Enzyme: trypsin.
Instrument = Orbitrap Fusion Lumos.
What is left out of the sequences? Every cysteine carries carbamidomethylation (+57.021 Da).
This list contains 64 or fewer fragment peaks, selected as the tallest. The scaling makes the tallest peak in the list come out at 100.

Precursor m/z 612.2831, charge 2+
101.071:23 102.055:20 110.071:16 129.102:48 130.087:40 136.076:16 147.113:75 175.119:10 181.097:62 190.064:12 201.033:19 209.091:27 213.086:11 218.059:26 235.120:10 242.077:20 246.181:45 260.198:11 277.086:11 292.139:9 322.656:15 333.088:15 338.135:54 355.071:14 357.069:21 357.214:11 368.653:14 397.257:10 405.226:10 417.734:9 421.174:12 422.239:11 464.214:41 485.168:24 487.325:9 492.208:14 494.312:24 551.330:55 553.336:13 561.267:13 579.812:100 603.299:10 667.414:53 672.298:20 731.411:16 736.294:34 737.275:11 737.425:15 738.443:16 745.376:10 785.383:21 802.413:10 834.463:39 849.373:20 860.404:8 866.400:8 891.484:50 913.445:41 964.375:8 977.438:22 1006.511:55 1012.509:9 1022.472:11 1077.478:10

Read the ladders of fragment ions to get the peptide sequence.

Since the precursor at m/z 612.2831 has charge 2+, its neutral mass is 1222.552 Da.

y ladder (C-terminus first), start = water + proton (19.018):
y1 147.113: +128.095 = K
y2 260.198: +113.085 = L/I
y3 397.257: +137.059 = H
y4 494.312: +97.055 = P
y5 551.330: +57.018 = G
y7 834.463: +283.133 = tentatively P + W, order unknown
y8 891.484: +57.021 = G
y9 1006.511: +115.027 = D
The whole peptide (MH+) lies 217.05 above the last y ion, matching tentatively C(+57.02) + G, order unknown

Here is the b series, read from the N-terminus and starting from a proton (1.007):
b2 218.059: +217.052 = tentatively C(+57.02) + G, order unknown
b3 333.088: +115.029 = D
b ion 964.375: +631.287 = residues left unassigned
Last b ion to MH+ minus water: 241.17 = tentatively K + L/I, order unknown

Together the steps give [217.052]DG[283.133]GPHLK, with each open stretch written as its mass. Read L as L or I.

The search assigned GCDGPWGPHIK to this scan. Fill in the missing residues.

- GC(+57.02): calculated 217.052, observed 217.052
- PW: calculated 283.132, observed 283.133
Whole peptide: calculated 1222.555 Da, measured 1222.552.

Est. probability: 0.99
Marked peaks:
  147.113 y1
  260.198 y2
  397.257 y3
  494.312 y4
  551.330 y5
  834.463 y7
  417.734 y7^2+
  891.484 y8
  1006.511 y9
  218.059 b2
  333.088 b3
  964.375 b9
  129.102 y1-H2O
  130.087 y1-NH3
  190.064 a2
  292.139 int. GPH
  405.226 int. GPHI
  110.071 Imm-H